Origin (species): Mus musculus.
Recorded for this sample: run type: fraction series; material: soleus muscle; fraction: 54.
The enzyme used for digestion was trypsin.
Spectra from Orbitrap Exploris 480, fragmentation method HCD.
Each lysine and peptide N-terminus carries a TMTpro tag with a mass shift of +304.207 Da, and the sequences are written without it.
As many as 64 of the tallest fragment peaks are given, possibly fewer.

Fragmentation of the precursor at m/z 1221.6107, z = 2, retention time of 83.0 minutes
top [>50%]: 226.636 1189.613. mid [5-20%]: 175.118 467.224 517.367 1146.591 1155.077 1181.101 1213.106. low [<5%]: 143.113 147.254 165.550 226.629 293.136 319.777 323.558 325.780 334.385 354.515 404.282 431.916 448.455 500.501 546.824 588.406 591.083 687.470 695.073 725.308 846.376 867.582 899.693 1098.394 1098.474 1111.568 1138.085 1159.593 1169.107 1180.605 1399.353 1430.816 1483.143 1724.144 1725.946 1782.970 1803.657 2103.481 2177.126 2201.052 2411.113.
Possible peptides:
1. VLAVNQENERLM(ox)EEYER, highly likely
Modifications: oxidation on M12
Elemental formula: C97[13C]7H169N27[15N]2O36S
Calculated mass: 2441.2181 Da
Mass error: -4.6 ppm
Explained intensity: 44%
From protein: Alpha-actinin-2 (Actn2, Q9JI91)
Protein positions: 272-288
Species: Mus musculus
Residues whose order the peaks leave open: N5-M12, Y15-E16
Peak identities:
175.12,y1
467.22,y3
725.31,y5
404.28,b1
517.37,b2
588.41,b3
687.47,b4
1782.97,b13-CH4SO
1189.61,prec-CH4SO²⁺
1213.11,prec-NH3²⁺